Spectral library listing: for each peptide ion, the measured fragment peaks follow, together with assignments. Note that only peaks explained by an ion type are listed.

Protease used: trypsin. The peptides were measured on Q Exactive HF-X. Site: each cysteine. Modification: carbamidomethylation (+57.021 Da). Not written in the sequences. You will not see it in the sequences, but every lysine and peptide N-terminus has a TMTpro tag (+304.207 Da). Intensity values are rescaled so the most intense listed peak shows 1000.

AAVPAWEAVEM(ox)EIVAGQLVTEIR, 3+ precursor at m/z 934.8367
[159.092 159] W immonium
[175.119 100] y1
[259.075 97] int. EM(ox)-H2O
[277.085 130] int. EM(ox)
[288.203 166] y2
[316.130 56] int. WE
[355.176 51] int. PAW
[376.252 63] b1
[387.167 46] int. AWE
[388.117 92] int. EM(ox)E-H2O
[406.128 50] int. EM(ox)E
[447.289 196] b2
[484.219 166] int. PAWE
[518.294 113] y4
[518.363 47] a3
[546.358 1000] b3
[617.363 86] y5
[643.411 56] b4
[714.448 496] b5
[730.446 71] y6
[858.505 61] y7
[900.525 53] b6
[915.527 524] y8
[986.564 450] y9
[1029.571 502] b7
[1085.632 441] y10
[1100.608 495] b8
[1198.722 121] y11
[1199.676 142] b9
[1327.763 77] y12
[1328.717 46] b10
[1410.800 58] y13-CH4SO
Chance of being right: 0.99

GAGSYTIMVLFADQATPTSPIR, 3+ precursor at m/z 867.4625
[120.081 100] F immonium
[136.076 94] Y immonium
[175.119 160] y1
[305.214 163] whole tag
[315.130 69] int. ADQ
[334.139 63] int. FAD
[368.230 83] y3-NH3
[385.255 124] y3
[577.328 103] b4
[653.360 75] y6-NH3
[670.389 621] y6
[740.392 134] b5
[771.434 164] y7
[823.427 900] b6-H2O
[841.436 336] b6
[936.510 1000] b7-H2O
[954.523 722] b7
[970.532 153] y9
[1085.561 974] b8
[1156.597 172] y11
[1184.631 370] b9
[1303.662 368] y12
[1416.747 166] y13
Chance of being right: 0.99

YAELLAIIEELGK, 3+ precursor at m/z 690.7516
[157.134 13] int. LA-CO
[185.129 17] int. LA
[199.180 26] int. LL-CO
[215.139 31] int. EL-CO
[227.175 31] int. LL
[241.082 19] int. EE-H2O
[243.134 80] int. EL
[259.092 46] int. EE
[298.212 16] int. LLA
[305.214 27] whole tag
[356.218 19] int. ELL
[372.177 40] int. IEE
[451.320 137] y1
[468.278 26] b1
[508.342 659] y2
[539.315 26] b2
[621.426 189] y3
[668.358 211] b3
[732.457 24] y4-H2O
[750.468 93] y4
[753.446 14] a4
[781.442 682] b4
[861.500 23] y5-H2O
[879.512 92] y5
[894.526 671] b5
[965.564 1000] b6
[992.595 50] y6
[1078.648 257] b7
[1191.730 18] b8
Chance of being right: 0.99

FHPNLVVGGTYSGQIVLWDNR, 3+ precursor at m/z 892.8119
[175.119 122] y1
[212.103 161] int. PN
[272.136 57] y2-NH3
[289.162 423] y2
[295.175 69] b2²⁺
[325.187 156] int. PNL
[424.255 53] int. PNLV
[452.284 115] b1
[561.346 95] a2
[589.342 604] b2
[590.268 56] y4
[703.352 90] y5
[772.442 143] a4
[800.438 799] b4
[802.420 120] y6
[885.528 280] a5
[913.522 1000] b5
[915.505 84] y7
[1012.590 500] b6
[1100.585 209] y9
[1187.617 246] y10
[1508.751 63] y13
[1565.771 362] y14
[1664.842 285] y15
Chance of being right: 0.99